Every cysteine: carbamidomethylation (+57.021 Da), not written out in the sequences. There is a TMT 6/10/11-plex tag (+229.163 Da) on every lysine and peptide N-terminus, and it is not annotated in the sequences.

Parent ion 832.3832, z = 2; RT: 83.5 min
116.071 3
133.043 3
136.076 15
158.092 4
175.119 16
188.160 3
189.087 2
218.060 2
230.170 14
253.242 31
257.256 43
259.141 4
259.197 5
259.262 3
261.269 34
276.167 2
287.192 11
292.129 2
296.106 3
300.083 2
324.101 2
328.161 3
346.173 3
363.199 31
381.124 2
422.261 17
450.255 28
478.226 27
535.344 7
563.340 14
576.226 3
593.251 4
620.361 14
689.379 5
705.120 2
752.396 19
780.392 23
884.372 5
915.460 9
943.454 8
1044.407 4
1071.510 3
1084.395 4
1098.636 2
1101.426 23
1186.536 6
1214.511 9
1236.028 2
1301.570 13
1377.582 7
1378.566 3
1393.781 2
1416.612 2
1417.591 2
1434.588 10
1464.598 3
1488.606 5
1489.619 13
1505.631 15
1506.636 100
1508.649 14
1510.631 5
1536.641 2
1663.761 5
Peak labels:
- y1, 175.119
- y2, 276.167
- y3, 363.199
- y4, 478.226
- y5, 593.251
- y7, 884.372
- y8, 1044.407
- y9, 1101.426
- y10, 1214.511
- y11, 1377.582
- b1, 287.192
- b2, 450.255
- b3, 563.340
- b4, 620.361
- b5, 780.392
- b6, 943.454
- b7, 1071.510
- b8, 1186.536
- b9, 1301.570
- y1-NH3, 158.092
- y2-NH3, 259.141
- y3-NH3, 346.173
- y5-NH3, 576.226
- y9-NH3, 1084.395
- a1, 259.197
- a2, 422.261
- a3, 535.344
- a5, 752.396
- a6, 915.460
- parent, 1663.761
- internal-ST, 189.087
- internal-GC, 218.060
- internal-YQ, 292.129
- internal-CY-CO, 296.106
- internal-CY, 324.101
- internal-GCY, 381.124
- imm C(cam), 133.043
- imm Y, 136.076
- whole tag, 230.170
Best match: GYIGCYQDDSTR, 99%
Modifications: only the fixed ones
Theoretical neutral mass: 1662.7511 Da
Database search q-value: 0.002
Precursor neutral mass: 1662.752 Da
Order not shown by the fragments: none

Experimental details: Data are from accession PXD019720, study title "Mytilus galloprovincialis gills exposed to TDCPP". Sample organism: Mytilus galloprovincialis. Sample conditions: run type: fraction series; material: gills; mixed conditions: control, solvent control (acetone) and TDCPP 10 µg/L at 7 and 28 days; extract: high pH reversed-phase peptide fraction; fraction: fraction 5. Digestion was done with trypsin. The peptides were measured on LTQ Orbitrap Elite.